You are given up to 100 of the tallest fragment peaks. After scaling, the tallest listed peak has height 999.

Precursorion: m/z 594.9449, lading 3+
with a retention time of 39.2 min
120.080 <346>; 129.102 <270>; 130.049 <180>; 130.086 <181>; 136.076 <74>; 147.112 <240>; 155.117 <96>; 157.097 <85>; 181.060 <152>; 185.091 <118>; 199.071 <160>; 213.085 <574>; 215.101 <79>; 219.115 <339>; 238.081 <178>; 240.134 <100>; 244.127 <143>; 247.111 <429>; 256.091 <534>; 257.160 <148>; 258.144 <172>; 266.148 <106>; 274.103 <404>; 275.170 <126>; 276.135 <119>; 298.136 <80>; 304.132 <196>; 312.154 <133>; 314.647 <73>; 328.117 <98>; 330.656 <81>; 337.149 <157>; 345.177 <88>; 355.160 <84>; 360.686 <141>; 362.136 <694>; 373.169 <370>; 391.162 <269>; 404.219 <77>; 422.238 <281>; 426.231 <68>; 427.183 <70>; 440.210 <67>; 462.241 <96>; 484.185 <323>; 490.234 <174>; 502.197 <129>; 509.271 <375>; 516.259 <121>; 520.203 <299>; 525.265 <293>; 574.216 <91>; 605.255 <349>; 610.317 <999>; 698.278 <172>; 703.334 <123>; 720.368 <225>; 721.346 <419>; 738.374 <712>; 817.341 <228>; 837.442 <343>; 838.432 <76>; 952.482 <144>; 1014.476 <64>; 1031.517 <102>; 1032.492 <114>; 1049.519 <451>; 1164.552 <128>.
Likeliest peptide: [+42.0106]-SSGVM[+15.9949]VDPDVQTSFQK
Estimated confidence: very high
Formula: C75H119N19O29S
Monoisotopic mass: 1781.8142 Da
Precursor error: -0.7 ppm
Bond coverage: 13 of 15
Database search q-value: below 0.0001
Source protein: Actin-depolymerizing factor 1, isoforms a/b (F53E2.2, Q07750)
Protein's organism: Caenorhabditis elegans
Observed mass: 1781.813 Da
Fragment matches:
| m/z | ion |
|---|---|
| 120.080 | imm(F) |
| 129.102 | y(1)-H2O |
| 130.049 | b(1) |
| 130.086 | y(1)-NH3 |
| 147.112 | y(1) |
| 157.097 | internal GV |
| 185.091 | internal DP-CO |
| 199.071 | b(2)-H2O |
| 213.085 | internal DP |
| 215.101 | internal VD |
| 219.115 | internal VM[+15.9949]-CO |
| 244.127 | internal SGV |
| 247.111 | internal VM[+15.9949] |
| 256.091 | b(3)-H2O |
| 257.160 | y(2)-H2O |
| 258.144 | y(2)-NH3 |
| 274.103 | b(3) |
| 275.170 | y(2) |
| 276.135 | internal FQ |
| 304.132 | internal GVM[+15.9949] |
| 312.154 | internal VDP |
| 345.177 | a(4) |
| 355.160 | b(4)-H2O |
| 360.686 | y(6)-H2O^2 |
| 362.136 | internal M[+15.9949]VD |
| 373.169 | b(4) |
| 391.162 | internal SGVM[+15.9949] |
| 422.238 | y(3) |
| 427.183 | internal VDPD |
| 440.210 | internal PDVQ |
| 502.197 | b(5)-H2O |
| 509.271 | y(4) |
| 516.259 | y(9)-H2O^2 |
| 520.203 | b(5) |
| 525.265 | y(9)^2 |
| 610.317 | y(5) |
| 720.368 | y(6)-H2O |
| 721.346 | y(6)-NH3 |
| 738.374 | y(6) |
| 837.442 | y(7) |
| 1031.517 | y(9)-H2O |
| 1032.492 | y(9)-NH3 |
| 1049.519 | y(9) |
| 1164.552 | y(10) |

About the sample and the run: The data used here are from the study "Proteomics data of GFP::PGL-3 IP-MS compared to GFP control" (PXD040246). Species: Caenorhabditis elegans. Experimental condition: material: embryos; treatment: heat stress (26 °C); extract: GFP-Trap immunoprecipitation. The proteins had been digested by trypsin. MS instrument: Orbitrap Exploris 480 | fragmentation: HCD.